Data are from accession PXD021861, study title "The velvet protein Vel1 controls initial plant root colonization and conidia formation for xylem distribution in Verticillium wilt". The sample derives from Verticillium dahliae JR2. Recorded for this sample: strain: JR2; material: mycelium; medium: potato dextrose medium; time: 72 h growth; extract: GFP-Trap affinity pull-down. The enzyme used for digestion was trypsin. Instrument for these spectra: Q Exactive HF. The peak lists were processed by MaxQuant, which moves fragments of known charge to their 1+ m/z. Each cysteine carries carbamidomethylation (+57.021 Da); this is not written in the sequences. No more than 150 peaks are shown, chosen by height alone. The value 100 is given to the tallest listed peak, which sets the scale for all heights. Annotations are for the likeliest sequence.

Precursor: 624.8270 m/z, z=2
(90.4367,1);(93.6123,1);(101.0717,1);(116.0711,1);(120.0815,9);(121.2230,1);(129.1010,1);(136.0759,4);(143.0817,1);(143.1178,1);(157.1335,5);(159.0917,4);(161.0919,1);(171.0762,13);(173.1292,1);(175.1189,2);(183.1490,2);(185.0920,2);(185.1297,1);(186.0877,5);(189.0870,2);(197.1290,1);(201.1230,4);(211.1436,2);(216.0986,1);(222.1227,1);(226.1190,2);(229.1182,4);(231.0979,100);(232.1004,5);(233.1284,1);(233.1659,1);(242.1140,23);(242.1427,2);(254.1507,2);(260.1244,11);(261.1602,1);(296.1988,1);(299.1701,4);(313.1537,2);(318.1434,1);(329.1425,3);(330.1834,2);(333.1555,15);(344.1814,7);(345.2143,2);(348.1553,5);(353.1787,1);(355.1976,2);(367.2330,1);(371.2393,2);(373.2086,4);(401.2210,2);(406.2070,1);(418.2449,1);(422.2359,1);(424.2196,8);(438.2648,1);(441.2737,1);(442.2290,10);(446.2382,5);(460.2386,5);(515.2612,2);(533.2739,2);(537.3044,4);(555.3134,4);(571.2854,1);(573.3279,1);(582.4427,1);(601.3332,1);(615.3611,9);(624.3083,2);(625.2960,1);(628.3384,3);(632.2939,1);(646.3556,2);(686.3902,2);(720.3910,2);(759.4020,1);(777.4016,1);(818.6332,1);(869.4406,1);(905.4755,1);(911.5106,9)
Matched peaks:
231.0979  y2
344.1814  y3
189.0870  b2
260.1244  b3
373.2086  b4
460.2386  b5
573.3279  b6
720.3910  b7
905.4755  b9
171.0762  b2-H2O
242.1140  b3-H2O
355.1976  b4-H2O
442.2290  b5-H2O
555.3134  b6-H2O
759.4020  b8-H2O
161.0919  a2
345.2143  a4
157.1335  internal AI-CO
173.1292  internal IS-CO
183.1490  internal LP-CO
185.1297  internal AI
186.0877  internal GQ
201.1230  internal IS
211.1436  internal LP
233.1659  internal LF-CO
261.1602  internal LF
299.1701  internal GQL
333.1555  internal FGQ
446.2382  internal LFGQ
101.0717  immonium Q
120.0815  immonium F
232.1004  y2 isotope
Putative IDs:
1. STAISLFGQLPD (99%)
Modifications: none | Theoretical neutral mass: 1247.6398 Da | Intensity explained: 69% | Bonds covered: 8 of 11 | Neutral mass: 1247.639 Da | Termini: one end was not made by the enzyme | Residues whose order the peaks leave open: S1-T2, G8-Q9, P11-D12